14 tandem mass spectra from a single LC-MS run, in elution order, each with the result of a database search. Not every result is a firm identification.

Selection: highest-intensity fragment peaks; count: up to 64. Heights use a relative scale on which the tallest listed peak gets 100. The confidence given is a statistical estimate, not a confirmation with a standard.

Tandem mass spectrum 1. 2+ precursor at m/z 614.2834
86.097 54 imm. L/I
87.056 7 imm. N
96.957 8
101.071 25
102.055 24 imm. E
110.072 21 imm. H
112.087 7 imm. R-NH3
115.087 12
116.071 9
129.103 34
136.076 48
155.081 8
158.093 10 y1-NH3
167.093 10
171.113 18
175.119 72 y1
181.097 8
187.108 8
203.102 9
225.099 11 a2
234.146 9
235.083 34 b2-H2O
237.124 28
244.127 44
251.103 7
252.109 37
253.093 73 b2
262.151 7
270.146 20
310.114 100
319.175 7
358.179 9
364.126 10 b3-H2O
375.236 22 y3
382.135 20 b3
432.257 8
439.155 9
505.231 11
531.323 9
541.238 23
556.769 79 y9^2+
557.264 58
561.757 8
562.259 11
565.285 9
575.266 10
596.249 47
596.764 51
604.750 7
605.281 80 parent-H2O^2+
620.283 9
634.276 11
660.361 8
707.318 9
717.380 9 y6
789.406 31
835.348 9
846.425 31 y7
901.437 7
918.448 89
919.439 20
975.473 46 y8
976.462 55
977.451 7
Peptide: N(deam)HEEEVNSLR
Chance of being right: 0.95
Matched intensity: 38%
Cleavages seen: 6 of 9

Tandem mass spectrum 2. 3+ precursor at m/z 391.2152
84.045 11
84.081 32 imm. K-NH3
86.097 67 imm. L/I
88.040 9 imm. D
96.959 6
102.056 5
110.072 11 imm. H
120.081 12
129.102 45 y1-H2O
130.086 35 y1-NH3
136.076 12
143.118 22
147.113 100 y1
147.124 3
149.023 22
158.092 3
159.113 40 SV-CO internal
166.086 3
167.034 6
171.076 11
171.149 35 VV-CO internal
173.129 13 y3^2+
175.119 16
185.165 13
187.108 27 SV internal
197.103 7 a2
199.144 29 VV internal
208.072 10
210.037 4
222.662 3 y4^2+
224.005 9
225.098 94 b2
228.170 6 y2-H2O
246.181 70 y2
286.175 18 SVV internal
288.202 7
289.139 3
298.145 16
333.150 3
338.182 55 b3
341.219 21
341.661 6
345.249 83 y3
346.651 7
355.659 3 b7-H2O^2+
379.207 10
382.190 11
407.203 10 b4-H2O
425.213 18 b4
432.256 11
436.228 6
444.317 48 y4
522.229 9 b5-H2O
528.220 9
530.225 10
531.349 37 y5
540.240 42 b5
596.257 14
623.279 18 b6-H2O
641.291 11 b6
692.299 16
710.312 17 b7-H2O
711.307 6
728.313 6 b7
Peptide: SHISDTSVVVK
Chance of being right: 0.99
Matched intensity: 75%
Cleavages seen: 9 of 10

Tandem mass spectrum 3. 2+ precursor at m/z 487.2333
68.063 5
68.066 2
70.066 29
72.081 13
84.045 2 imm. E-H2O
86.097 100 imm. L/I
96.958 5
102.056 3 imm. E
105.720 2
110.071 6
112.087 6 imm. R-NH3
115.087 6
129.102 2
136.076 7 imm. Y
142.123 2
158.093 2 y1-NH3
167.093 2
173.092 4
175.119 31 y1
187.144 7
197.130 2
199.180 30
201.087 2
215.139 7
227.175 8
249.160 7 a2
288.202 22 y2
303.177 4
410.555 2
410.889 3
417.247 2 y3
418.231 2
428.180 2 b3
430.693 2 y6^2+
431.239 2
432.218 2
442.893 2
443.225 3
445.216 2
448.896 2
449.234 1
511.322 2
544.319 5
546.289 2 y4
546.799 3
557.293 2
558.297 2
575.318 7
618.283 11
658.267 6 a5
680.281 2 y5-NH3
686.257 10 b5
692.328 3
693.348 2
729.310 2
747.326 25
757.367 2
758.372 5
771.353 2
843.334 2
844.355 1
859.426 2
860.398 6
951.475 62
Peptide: LYEEEIR, carrying a sodium ion in place of a proton (+21.982 Da) at an undetermined site
Chance of being right: 0.90

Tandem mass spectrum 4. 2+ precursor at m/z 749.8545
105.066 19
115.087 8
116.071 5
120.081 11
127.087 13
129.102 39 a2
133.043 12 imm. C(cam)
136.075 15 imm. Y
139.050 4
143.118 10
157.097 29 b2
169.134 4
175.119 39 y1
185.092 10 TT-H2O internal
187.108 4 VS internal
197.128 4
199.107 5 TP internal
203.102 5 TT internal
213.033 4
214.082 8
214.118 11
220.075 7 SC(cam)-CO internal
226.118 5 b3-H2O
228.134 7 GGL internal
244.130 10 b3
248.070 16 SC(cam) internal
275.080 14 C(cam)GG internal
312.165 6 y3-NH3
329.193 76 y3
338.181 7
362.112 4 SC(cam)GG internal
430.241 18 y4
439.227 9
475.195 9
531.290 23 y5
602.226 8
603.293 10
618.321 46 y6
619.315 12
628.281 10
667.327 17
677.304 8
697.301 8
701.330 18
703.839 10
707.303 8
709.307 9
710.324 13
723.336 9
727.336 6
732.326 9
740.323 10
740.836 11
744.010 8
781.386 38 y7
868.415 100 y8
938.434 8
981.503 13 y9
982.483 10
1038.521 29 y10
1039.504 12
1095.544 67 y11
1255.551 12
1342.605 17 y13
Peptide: GVSC(cam)GGLSYSTTPGR
Chance of being right: 0.99
Matched intensity: 65%
Cleavages seen: 12 of 14

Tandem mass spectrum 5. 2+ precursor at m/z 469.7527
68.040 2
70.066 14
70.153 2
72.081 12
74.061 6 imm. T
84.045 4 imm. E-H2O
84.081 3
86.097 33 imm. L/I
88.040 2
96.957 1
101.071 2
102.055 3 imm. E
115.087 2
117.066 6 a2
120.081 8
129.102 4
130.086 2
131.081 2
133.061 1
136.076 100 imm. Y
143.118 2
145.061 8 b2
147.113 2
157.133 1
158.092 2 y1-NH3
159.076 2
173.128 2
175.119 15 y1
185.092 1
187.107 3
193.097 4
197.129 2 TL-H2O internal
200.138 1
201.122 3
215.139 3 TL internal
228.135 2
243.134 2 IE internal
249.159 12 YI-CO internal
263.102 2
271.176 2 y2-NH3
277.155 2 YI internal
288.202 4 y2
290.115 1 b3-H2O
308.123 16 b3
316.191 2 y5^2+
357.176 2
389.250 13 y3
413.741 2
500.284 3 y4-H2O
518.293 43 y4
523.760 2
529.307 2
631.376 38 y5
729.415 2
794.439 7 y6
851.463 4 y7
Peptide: SGYIETLR
Chance of being right: 0.99
Matched intensity: 78%
Cleavages seen: 7 of 7

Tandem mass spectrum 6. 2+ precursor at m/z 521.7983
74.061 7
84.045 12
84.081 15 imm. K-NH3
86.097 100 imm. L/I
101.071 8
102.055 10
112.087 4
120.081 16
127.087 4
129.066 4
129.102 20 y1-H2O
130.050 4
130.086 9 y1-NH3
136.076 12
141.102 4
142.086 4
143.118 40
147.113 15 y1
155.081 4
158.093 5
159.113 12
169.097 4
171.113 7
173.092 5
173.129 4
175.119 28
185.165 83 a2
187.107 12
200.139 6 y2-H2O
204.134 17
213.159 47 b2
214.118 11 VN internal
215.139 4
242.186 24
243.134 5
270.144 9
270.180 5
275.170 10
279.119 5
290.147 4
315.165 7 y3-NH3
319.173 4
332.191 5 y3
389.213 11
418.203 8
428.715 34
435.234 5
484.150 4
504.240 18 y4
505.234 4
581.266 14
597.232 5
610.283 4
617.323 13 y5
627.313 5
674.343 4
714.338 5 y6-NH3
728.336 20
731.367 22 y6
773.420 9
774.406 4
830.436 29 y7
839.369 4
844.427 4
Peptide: LVVNID(cam)NAK
Chance of being right: 0.75

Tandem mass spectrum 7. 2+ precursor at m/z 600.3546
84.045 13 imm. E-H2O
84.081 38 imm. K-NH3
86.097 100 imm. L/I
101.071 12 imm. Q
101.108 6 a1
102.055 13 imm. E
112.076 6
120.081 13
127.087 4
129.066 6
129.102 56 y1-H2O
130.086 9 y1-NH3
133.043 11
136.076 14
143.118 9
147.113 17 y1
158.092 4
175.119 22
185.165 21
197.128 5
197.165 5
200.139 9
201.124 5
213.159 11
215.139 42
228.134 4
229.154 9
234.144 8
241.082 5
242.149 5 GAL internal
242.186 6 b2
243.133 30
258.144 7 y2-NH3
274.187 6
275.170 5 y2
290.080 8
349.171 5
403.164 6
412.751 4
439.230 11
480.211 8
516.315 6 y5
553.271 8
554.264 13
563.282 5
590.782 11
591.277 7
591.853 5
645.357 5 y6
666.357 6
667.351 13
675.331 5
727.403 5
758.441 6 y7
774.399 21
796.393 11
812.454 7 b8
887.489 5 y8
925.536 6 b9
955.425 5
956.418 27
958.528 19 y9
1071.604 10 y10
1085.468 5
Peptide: KLAELEGALQK
Chance of being right: 0.99
Matched intensity: 45%
Cleavages seen: 9 of 10

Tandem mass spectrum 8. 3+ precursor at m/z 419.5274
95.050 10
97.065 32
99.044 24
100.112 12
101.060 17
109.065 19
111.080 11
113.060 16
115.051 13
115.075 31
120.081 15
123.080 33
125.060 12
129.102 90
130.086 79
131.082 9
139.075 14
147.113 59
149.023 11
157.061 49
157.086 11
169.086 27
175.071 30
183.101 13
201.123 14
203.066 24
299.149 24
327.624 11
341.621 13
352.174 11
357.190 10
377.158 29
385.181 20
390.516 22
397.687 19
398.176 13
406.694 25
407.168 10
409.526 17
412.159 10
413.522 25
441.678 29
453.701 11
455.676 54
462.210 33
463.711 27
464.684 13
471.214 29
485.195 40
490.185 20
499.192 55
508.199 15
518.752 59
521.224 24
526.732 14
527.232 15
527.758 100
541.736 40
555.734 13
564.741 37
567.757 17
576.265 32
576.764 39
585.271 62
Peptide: no confident match

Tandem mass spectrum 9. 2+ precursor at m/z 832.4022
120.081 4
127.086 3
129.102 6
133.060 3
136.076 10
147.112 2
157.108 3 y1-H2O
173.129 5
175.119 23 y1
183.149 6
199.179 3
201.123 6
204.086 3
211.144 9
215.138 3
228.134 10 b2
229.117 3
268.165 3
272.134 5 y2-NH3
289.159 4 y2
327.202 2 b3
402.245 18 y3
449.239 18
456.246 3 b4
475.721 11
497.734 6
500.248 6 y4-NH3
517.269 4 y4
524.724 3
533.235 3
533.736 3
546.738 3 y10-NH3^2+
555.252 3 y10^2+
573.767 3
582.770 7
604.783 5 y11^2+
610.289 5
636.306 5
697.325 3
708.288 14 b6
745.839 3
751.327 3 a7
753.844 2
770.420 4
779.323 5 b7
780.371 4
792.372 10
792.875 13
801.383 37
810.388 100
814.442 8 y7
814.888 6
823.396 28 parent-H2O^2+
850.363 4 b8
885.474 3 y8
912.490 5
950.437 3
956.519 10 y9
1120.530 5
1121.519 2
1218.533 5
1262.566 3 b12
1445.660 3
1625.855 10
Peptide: LNVEVDAAPTVDLNR and a calcium ion in place of two protons (+37.947 Da), position not fixed by the fragments
Chance of being right: 0.90

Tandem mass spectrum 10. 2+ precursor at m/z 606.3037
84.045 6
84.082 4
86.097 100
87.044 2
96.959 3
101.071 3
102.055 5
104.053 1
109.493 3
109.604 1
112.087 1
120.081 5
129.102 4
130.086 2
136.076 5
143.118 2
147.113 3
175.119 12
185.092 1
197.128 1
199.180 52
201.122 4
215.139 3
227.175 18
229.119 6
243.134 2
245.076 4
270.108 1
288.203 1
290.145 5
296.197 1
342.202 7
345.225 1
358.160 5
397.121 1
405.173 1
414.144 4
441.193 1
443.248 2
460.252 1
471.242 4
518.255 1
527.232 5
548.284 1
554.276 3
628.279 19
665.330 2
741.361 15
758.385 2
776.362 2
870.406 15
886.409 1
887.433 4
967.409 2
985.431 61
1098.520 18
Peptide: unknown

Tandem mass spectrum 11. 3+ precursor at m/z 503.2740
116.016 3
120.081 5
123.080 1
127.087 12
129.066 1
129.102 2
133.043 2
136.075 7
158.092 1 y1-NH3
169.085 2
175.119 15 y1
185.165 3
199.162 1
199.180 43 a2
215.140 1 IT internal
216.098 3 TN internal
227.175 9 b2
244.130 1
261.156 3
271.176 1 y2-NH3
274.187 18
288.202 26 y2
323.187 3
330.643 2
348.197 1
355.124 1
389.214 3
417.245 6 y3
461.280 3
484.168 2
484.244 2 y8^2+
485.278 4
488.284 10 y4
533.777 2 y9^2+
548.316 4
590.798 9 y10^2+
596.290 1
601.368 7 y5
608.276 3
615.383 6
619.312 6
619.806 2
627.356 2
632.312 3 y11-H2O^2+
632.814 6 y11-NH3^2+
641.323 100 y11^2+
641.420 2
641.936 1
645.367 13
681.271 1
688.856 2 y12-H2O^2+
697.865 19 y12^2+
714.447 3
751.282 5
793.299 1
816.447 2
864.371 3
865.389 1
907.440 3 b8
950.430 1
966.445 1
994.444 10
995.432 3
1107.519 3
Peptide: LITNVESQLAEIR and a sodium ion in place of a proton (+21.982 Da), position not fixed by the fragments
Chance of being right: 0.90

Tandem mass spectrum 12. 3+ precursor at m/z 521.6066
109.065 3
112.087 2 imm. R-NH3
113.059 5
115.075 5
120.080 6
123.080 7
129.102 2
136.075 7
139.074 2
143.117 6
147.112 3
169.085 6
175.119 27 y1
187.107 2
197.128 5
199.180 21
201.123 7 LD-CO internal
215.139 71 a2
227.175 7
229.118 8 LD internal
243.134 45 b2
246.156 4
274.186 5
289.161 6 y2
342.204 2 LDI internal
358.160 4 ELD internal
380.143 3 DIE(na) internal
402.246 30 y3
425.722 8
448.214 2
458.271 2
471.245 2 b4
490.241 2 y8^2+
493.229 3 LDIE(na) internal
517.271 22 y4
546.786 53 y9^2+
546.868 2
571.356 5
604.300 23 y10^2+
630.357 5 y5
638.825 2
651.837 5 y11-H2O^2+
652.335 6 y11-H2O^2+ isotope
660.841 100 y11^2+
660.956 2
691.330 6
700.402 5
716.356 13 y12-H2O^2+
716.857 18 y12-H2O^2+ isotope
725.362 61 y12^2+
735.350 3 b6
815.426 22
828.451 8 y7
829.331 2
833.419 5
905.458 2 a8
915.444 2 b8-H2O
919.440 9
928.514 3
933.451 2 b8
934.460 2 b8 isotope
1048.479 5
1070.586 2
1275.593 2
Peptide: IELDIEPTIDLNR with a sodium ion in place of a proton (+21.982 Da) (unlocalised)
Chance of being right: 0.90

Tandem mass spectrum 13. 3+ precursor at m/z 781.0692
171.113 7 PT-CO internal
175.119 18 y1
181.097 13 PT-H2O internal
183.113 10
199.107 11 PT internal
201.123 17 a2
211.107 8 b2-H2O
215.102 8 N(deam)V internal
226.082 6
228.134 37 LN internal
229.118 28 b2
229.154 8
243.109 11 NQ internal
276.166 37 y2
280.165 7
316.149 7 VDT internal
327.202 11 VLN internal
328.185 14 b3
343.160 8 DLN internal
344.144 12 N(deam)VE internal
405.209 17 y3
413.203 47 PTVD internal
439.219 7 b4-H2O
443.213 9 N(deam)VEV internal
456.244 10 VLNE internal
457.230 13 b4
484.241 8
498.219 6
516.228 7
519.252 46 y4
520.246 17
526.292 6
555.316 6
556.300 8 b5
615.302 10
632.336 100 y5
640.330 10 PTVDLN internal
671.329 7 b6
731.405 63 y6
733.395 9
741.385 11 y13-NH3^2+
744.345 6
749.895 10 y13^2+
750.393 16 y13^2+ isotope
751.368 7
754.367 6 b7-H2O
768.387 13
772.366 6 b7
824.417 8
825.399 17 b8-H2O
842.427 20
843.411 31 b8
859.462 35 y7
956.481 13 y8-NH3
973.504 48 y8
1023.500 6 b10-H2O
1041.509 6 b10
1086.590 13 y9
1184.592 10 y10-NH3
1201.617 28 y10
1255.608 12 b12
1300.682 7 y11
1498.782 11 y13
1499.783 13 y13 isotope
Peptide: LN(deam)VEVDTAPTVDLNQVLNETR
Chance of being right: 0.75

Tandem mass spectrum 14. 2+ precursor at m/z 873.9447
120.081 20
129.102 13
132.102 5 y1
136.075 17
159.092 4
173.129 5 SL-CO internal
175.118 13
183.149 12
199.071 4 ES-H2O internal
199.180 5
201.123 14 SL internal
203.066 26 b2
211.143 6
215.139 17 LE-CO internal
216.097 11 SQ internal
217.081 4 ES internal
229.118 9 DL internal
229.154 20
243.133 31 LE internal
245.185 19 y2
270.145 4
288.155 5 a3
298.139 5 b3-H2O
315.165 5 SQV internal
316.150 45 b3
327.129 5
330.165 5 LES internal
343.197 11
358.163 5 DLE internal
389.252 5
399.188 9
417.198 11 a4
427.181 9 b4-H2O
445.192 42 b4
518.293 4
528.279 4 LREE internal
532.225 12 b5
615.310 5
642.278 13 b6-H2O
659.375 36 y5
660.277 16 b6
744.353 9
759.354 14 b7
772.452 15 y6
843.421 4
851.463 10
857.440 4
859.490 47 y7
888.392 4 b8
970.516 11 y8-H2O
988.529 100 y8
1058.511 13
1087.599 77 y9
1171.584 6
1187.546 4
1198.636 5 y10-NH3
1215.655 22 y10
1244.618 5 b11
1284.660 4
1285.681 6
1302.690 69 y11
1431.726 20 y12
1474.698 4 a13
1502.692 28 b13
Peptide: SDLESQVESLREELI
Chance of being right: 0.99
Matched intensity: 78%
Cleavages seen: 12 of 14

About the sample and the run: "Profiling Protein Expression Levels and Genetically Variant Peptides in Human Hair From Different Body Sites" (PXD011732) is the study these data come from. Material from Homo sapiens was analysed. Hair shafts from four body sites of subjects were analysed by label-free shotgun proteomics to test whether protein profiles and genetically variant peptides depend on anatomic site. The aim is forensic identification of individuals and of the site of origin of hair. The enzyme used for digestion was trypsin. Spectra were acquired by HCD fragmentation; the instrument was Q Exactive.